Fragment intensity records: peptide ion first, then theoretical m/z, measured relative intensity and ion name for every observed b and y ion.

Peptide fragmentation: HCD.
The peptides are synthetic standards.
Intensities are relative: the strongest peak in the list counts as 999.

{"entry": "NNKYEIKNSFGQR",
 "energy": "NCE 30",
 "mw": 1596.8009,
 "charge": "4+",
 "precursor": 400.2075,
 "peaks": [[152.09, 6, "y2(2+)"], [175.12, 260, "y1"], [180.60, 18, "y3(2+)"], [229.09, 22, "b2"], [254.14, 14, "y4(2+)"], [303.18, 109, "y2"], [357.19, 11, "b3"], [360.19, 999, "y9(3+)"], [360.20, 999, "y3"], [418.72, 62, "y7(2+)"], [445.74, 6, "b7(2+)"], [457.25, 6, "y11(3+)"], [475.26, 42, "y8(2+)"], [502.76, 7, "b8(2+)"], [507.27, 81, "y4"], [520.25, 28, "b4"], [539.79, 15, "y9(2+)"], [546.28, 22, "b9(2+)"], [594.30, 73, "y5"], [621.32, 38, "y10(2+)"], [648.32, 22, "b11(2+)"], [649.29, 22, "b5"], [708.34, 95, "y6"], [762.38, 9, "b6"], [836.44, 16, "y7"]]}

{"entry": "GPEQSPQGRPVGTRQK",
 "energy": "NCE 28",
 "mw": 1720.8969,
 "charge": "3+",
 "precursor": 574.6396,
 "peaks": [[155.08, 244, "b2"], [284.12, 202, "b3"], [393.24, 33, "y7(2+)"], [412.18, 117, "b4"], [469.23, 31, "b9(2+)"], [471.29, 14, "y8(2+)"], [499.21, 98, "b5"], [499.80, 83, "y9(2+)"], [563.83, 42, "y10(2+)"], [589.34, 19, "y5"], [612.35, 923, "y11(2+)"], [655.87, 999, "y12(2+)"], [719.90, 694, "y13(2+)"], [724.33, 14, "b7"], [784.42, 442, "y14(2+)"]]}

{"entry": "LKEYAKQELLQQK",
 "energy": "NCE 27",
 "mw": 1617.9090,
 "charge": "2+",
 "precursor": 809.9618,
 "peaks": [[147.11, 107, "y1"], [242.19, 356, "b2"], [275.17, 412, "y2"], [371.23, 409, "b3"], [403.23, 307, "y3"], [516.31, 427, "y4"], [534.29, 148, "b4"], [605.33, 363, "b5"], [624.85, 158, "y10(2+)"], [629.40, 156, "y5"], [672.88, 259, "b11(2+)"], [689.37, 999, "y11(2+)"], [733.42, 278, "b6"], [736.91, 431, "b12(2+)"], [753.42, 539, "y12(2+)"], [758.44, 358, "y6"], [861.48, 92, "b7"], [886.50, 529, "y7"], [990.53, 181, "b8"], [1014.59, 575, "y8"], [1085.63, 625, "y9"], [1103.61, 386, "b9"], [1216.69, 649, "b10"], [1248.69, 490, "y10"], [1344.75, 478, "b11"], [1377.74, 716, "y11"]]}

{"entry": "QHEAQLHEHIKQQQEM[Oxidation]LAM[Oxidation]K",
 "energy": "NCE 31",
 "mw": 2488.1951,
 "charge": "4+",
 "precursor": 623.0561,
 "peaks": [[147.11, 613, "y1"], [266.12, 301, "b2"], [294.15, 538, "y2"], [365.19, 340, "y3"], [451.23, 64, "b11(3+)"], [466.20, 60, "b4"], [478.27, 178, "y4"], [493.92, 106, "b12(3+)"], [536.61, 380, "b13(3+)"], [549.27, 87, "y13(3+)"], [555.76, 70, "b9(2+)"], [569.77, 57, "y9(2+)"], [579.29, 189, "b14(3+)"], [594.96, 341, "y14(3+)"], [612.30, 73, "b10(2+)"], [622.31, 74, "b15(3+)"], [625.30, 399, "y5"], [632.65, 177, "y15(3+)"], [675.34, 82, "y16(3+)"], [690.35, 999, "y11(2+)"], [699.02, 690, "y17(3+)"], [742.03, 897, "y18(3+)"], [754.35, 538, "y6"], [758.88, 411, "y12(2+)"], [787.72, 92, "y19(3+)"], [823.41, 419, "y13(2+)"], [882.41, 294, "y7"], [891.93, 209, "y14(2+)"], [1010.46, 73, "y8"]]}

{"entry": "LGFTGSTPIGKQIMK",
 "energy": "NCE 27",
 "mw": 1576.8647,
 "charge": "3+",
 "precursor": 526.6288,
 "peaks": [[147.11, 61, "y1"], [171.11, 166, "b2"], [278.15, 48, "y2"], [318.18, 43, "b3"], [391.24, 19, "y3"], [419.23, 16, "b4"], [457.78, 116, "y8(2+)"], [508.30, 57, "y9(2+)"], [551.82, 46, "y10(2+)"], [580.33, 459, "y11(2+)"], [630.85, 720, "y12(2+)"], [704.39, 473, "y13(2+)"], [732.90, 999, "y14(2+)"], [817.50, 14, "y7"], [914.55, 187, "y8"], [1015.60, 17, "y9"]]}

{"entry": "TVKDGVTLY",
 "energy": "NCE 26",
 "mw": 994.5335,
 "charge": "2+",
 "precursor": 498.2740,
 "peaks": [[182.08, 999, "y1"], [201.12, 162, "b2"], [295.17, 307, "y2"], [351.20, 88, "b7(2+)"], [396.21, 27, "y3"], [407.74, 71, "b8(2+)"], [444.25, 27, "b4"], [501.27, 298, "b5"], [600.34, 183, "b6"], [701.38, 720, "b7"], [795.42, 607, "y7"], [814.47, 469, "b8"]]}

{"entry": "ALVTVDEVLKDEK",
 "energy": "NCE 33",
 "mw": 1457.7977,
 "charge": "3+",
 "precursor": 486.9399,
 "peaks": [[147.11, 200, "y1"], [185.13, 999, "b2"], [276.16, 517, "y2"], [284.20, 75, "b3"], [366.22, 17, "y6(2+)"], [385.24, 18, "b4"], [391.18, 193, "y3"], [430.74, 53, "y7(2+)"], [488.25, 214, "y8(2+)"], [519.28, 254, "y4"], [537.79, 359, "y9(2+)"], [588.31, 615, "y10(2+)"], [632.36, 312, "y5"], [637.85, 355, "y11(2+)"], [694.39, 10, "y12(2+)"], [731.43, 179, "y6"], [860.47, 186, "y7"], [975.50, 639, "y8"], [1074.57, 222, "y9"], [1175.62, 77, "y10"]]}

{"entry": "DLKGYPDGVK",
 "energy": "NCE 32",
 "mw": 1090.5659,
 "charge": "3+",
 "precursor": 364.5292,
 "peaks": [[147.11, 999, "y1"], [229.12, 109, "b2"], [246.18, 93, "y2"], [258.14, 386, "y5(2+)"], [303.20, 614, "y3"], [357.21, 36, "b3"], [414.23, 346, "b4"], [418.23, 552, "y4"], [515.28, 379, "y5"], [577.30, 302, "b5"], [735.37, 89, "y7"]]}

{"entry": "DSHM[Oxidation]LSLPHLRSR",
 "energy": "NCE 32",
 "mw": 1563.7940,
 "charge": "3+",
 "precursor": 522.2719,
 "peaks": [[175.12, 139, "y1"], [203.07, 29, "b2"], [262.15, 19, "y2"], [266.17, 10, "y4(2+)"], [334.70, 16, "y5(2+)"], [340.13, 309, "b3"], [383.23, 253, "y6(2+)"], [418.25, 12, "y3"], [439.77, 118, "y7(2+)"], [483.29, 504, "y8(2+)"], [487.16, 99, "b4"], [517.74, 9, "b9(2+)"], [539.83, 999, "y9(2+)"], [600.24, 31, "b5"], [613.35, 653, "y10(2+)"], [652.33, 12, "b11(2+)"], [668.40, 19, "y5"], [681.87, 59, "y11(2+)"], [687.28, 15, "b6"], [765.45, 39, "y6"]]}

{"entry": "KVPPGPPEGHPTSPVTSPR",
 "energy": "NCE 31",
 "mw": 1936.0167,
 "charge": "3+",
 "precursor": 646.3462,
 "peaks": [[175.12, 23, "y1"], [228.17, 68, "b2"], [272.17, 19, "y2"], [325.22, 12, "b3"], [328.69, 98, "y6(2+)"], [359.20, 19, "y3"], [372.21, 40, "y7(2+)"], [460.25, 59, "y4"], [471.26, 588, "y9(2+)"], [498.77, 22, "b10(2+)"], [547.29, 20, "b11(2+)"], [559.32, 39, "y5"], [568.30, 73, "y11(2+)"], [656.37, 395, "y6"], [681.34, 73, "y13(2+)"], [729.87, 176, "y14(2+)"], [743.40, 293, "y7"], [758.38, 273, "y15(2+)"], [806.91, 643, "y16(2+)"], [844.45, 128, "y8"], [855.43, 999, "y17(2+)"], [859.47, 16, "b9"], [904.97, 40, "y18(2+)"], [941.51, 402, "y9"], [996.53, 64, "b10"]]}

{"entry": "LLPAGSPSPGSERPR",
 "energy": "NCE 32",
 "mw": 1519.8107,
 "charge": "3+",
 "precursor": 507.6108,
 "peaks": [[175.12, 31, "y1"], [214.64, 16, "y3(2+)"], [227.18, 70, "b2"], [272.17, 41, "y2"], [399.71, 114, "y7(2+)"], [428.27, 37, "y3"], [443.23, 34, "y8(2+)"], [491.76, 531, "y9(2+)"], [535.27, 100, "y10(2+)"], [563.78, 999, "y11(2+)"], [599.30, 983, "y12(2+)"], [647.83, 898, "y13(2+)"], [798.42, 60, "y7"], [885.45, 23, "y8"], [982.51, 29, "y9"]]}

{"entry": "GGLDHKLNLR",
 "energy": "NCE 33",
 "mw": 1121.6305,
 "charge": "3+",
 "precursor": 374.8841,
 "peaks": [[115.05, 121, "b2"], [175.12, 819, "y1"], [228.13, 130, "b3"], [288.20, 161, "y2"], [390.75, 999, "y6(2+)"], [402.25, 386, "y3"], [448.26, 614, "y7(2+)"], [504.80, 196, "y8(2+)"], [515.33, 808, "y4"], [533.31, 115, "y9(2+)"], [643.42, 798, "y5"]]}